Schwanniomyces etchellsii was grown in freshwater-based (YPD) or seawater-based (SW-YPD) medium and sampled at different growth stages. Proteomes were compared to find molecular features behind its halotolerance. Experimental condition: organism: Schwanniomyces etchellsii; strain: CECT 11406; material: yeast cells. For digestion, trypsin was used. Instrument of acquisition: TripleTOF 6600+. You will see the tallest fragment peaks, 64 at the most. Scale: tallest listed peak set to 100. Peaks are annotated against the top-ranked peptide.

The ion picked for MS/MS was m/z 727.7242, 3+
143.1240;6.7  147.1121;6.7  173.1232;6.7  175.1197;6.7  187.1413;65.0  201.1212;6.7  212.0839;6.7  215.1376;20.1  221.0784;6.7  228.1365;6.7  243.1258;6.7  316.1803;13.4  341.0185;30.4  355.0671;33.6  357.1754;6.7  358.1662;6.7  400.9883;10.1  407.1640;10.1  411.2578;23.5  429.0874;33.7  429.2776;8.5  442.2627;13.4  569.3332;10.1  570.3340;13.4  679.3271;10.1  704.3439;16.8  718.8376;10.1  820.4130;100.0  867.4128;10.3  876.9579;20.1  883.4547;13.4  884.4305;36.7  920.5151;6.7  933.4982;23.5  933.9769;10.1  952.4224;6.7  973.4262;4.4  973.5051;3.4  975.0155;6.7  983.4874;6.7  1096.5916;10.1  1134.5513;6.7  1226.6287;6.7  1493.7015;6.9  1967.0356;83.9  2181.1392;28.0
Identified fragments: 147.1121 is y1 | 820.4130 is y15++ | 876.9579 is y16++ | 933.4982 is y17++ | 1967.0356 is y18 | 215.1376 is b2 | 429.2776 is b4 | 442.2627 is y4-H2O | 975.0155 is y18-H2O++ | 411.2578 is b4-H2O | 187.1413 is a2
Peptide: TITILPGDHVGTEVC[+57.0215]KEAIK [probable]
Mods: carbamidomethylation on C15; Chemical formula: C95H161N25O31S; Calculated monoisotopic mass: 2180.1511 Da; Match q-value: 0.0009; Precursor neutral mass: 2180.151 Da; Residues the ladder does not order: T1-I2, P6-I19